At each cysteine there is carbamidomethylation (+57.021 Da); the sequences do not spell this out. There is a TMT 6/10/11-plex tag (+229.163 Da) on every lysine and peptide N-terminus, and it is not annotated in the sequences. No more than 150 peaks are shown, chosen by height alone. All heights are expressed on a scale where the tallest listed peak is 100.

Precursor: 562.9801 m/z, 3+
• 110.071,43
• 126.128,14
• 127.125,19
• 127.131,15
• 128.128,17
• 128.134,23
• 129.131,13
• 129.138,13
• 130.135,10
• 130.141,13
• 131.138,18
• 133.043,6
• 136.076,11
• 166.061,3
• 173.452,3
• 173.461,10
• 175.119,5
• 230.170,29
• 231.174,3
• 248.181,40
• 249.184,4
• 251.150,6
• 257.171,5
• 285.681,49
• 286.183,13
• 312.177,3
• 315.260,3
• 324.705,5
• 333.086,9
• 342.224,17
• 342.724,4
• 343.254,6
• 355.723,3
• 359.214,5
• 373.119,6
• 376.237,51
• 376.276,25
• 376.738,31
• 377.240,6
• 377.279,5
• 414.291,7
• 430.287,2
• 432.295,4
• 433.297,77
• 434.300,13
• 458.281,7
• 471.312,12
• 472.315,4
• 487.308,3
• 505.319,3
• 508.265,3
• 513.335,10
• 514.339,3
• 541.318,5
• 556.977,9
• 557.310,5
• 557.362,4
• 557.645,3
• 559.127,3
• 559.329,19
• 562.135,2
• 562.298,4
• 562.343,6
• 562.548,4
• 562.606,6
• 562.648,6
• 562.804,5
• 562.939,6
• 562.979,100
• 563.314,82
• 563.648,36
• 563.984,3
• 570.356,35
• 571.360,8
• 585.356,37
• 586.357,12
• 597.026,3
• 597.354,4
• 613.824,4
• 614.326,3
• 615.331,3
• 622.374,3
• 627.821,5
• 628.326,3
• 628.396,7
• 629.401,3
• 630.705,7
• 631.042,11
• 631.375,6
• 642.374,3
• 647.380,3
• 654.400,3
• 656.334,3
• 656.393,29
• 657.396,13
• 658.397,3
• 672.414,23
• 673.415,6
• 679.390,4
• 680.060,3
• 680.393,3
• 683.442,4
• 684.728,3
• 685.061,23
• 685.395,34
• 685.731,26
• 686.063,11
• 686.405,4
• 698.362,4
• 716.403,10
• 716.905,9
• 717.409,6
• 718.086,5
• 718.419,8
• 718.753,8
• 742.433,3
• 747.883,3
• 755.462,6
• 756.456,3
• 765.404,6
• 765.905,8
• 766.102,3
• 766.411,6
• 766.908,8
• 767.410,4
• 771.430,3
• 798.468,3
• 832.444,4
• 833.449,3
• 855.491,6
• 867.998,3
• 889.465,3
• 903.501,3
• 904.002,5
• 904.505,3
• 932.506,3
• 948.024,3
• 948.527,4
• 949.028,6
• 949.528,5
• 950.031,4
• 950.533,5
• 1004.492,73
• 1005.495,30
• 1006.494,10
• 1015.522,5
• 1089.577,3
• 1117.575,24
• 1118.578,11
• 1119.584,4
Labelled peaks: 110.071 H immonium, 126.128 tag reporter, 127.125 tag reporter, 127.131 tag reporter, 128.128 tag reporter, 128.134 tag reporter, 129.131 tag reporter, 129.138 tag reporter, 130.135 tag reporter, 130.141 tag reporter, 131.138 tag reporter, 133.043 C(cam) immonium, 230.170 whole tag, 231.174 whole tag isotope, 251.150 LH internal, 285.681 y3²⁺, 286.183 y3²⁺ isotope, 333.086 CGD internal, 342.224 y4²⁺, 342.724 y4²⁺ isotope, 359.214 b1, 376.276 y1, 377.279 y1 isotope, 430.287 a2, 433.297 y2, 434.300 y2 isotope, 458.281 b2, 508.265 y7²⁺, 541.318 b3-H2O, 556.977 p-H2O³⁺, 557.310 p-H2O³⁺ isotope, 557.645 p-H2O³⁺ 2nd isotope, 559.329 b3, 562.979 p³⁺, 563.314 p³⁺ isotope, 563.648 p³⁺ 2nd isotope, 563.984 p³⁺ 3rd isotope, 570.356 y3, 571.360 y3 isotope, 627.821 b9²⁺, 628.326 b9²⁺ isotope, 654.400 b4-H2O, 656.334 b10²⁺, 672.414 b4, 673.415 b4 isotope, 683.442 y4, 798.468 y5, 832.444 b5, 833.449 b5 isotope, 855.491 y6, 889.465 b6, 1004.492 b7, 1005.495 b7 isotope, 1006.494 b7 2nd isotope, 1015.522 y7, 1089.577 a8, 1117.575 b8, 1118.578 b8 isotope, 1119.584 b8 2nd isotope
Potential peptides:
  EVTICGDLHGK - almost certain, 99%
PTMs: only the fixed ones
Mass error: +0.5 ppm
Explained intensity: 59%
Bonds covered: 10 of 10
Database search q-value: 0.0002
Protein's organism: Homo sapiens
Observed mass: 1685.918 Da
Order not fixed by the main ion series: none

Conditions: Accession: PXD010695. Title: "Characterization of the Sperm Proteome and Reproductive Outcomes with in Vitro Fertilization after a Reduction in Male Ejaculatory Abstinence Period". organism=Homo sapiens. Sample details: material: sperm from semen; clinical group: normal. The peptides result from digestion with trypsin. Instrument: Orbitrap Fusion, HCD.